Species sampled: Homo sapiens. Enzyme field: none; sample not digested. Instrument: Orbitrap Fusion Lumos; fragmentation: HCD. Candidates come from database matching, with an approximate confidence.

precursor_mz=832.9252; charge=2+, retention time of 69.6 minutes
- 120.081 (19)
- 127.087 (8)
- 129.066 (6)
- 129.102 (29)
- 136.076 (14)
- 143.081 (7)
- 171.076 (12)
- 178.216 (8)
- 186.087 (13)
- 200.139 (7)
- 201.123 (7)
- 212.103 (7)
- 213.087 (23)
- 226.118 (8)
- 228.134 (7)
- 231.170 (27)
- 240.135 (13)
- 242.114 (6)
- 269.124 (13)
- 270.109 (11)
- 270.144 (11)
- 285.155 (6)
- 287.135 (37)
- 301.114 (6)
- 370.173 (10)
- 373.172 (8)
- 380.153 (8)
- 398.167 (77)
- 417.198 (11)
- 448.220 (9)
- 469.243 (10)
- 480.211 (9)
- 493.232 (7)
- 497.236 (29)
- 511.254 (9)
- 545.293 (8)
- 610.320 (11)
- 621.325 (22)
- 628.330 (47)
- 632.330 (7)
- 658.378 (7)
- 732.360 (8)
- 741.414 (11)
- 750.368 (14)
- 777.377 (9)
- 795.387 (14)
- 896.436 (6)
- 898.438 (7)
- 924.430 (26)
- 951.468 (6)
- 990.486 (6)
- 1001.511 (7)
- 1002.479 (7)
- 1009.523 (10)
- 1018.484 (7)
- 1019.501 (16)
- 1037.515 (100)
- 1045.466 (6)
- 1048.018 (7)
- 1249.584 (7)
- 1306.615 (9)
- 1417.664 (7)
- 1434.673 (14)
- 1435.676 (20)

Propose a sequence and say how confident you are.
  SSLEKSYELPDGQVI (confident)

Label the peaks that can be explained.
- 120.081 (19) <unassigned>
- 127.087 (8) <unassigned>
- 129.066 (6) <unassigned>
- 129.102 (29) <unassigned>
- 136.076 (14) <Y immonium>
- 143.081 (7) <unassigned>
- 171.076 (12) <unassigned>
- 178.216 (8) <unassigned>
- 186.087 (13) <unassigned>
- 200.139 (7) <unassigned>
- 201.123 (7) <unassigned>
- 212.103 (7) <unassigned>
- 213.087 (23) <unassigned>
- 226.118 (8) <unassigned>
- 228.134 (7) <unassigned>
- 231.170 (27) <y2>
- 240.135 (13) <unassigned>
- 242.114 (6) <unassigned>
- 269.124 (13) <unassigned>
- 270.109 (11) <PDG internal>
- 270.144 (11) <b3-H2O>
- 285.155 (6) <GQV internal>
- 287.135 (37) <unassigned>
- 301.114 (6) <DGQ internal>
- 370.173 (10) <unassigned>
- 373.172 (8) <unassigned>
- 380.153 (8) <unassigned>
- 398.167 (77) <PDGQ internal>
- 417.198 (11) <b4>
- 448.220 (9) <unassigned>
- 469.243 (10) <unassigned>
- 480.211 (9) <unassigned>
- 493.232 (7) <SYEL internal>
- 497.236 (29) <PDGQV internal>
- 511.254 (9) <unassigned>
- 545.293 (8) <b5>
- 610.320 (11) <y6-H2O>
- 621.325 (22) <unassigned>
- 628.330 (47) <y6>
- 632.330 (7) <b6>
- 658.378 (7) <unassigned>
- 732.360 (8) <unassigned>
- 741.414 (11) <y7>
- 750.368 (14) <unassigned>
- 777.377 (9) <b7-H2O>
- 795.387 (14) <b7>
- 896.436 (6) <a8>
- 898.438 (7) <unassigned>
- 924.430 (26) <b8>
- 951.468 (6) <unassigned>
- 990.486 (6) <unassigned>
- 1001.511 (7) <unassigned>
- 1002.479 (7) <unassigned>
- 1009.523 (10) <a9>
- 1018.484 (7) <unassigned>
- 1019.501 (16) <b9-H2O>
- 1037.515 (100) <b9>
- 1045.466 (6) <unassigned>
- 1048.018 (7) <unassigned>
- 1249.584 (7) <b11>
- 1306.615 (9) <b12>
- 1417.664 (7) <unassigned>
- 1434.673 (14) <b13>
- 1435.676 (20) <b13 isotope>